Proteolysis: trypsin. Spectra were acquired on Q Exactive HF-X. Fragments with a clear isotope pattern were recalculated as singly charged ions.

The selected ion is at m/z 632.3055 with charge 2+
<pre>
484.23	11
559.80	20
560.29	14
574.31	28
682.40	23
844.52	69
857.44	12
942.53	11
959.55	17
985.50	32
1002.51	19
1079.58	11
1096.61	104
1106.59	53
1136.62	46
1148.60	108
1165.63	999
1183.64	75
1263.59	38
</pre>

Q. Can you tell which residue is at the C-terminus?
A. Arginine [R].

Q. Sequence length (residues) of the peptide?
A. It has 9 residues.

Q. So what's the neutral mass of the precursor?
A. A neutral mass of 1262.596 Da follows from (m/z − 1.00728) × 2.

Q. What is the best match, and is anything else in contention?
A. S[+79.9663]HDR[+6.0201]LPYQR[+6.0201]
Conf.: 99%

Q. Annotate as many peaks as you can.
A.
y5 682.40
y6 844.52
y7 959.55
y8 1096.61
y7-NH3 942.53
y8-NH3 1079.58
b4-H3PO4 484.23
b7-H3PO4 857.44
b8-H3PO4 985.50

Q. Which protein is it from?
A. Dual specificity protein kinase CLK3 (CLK3, P49761), residues 51 to 59.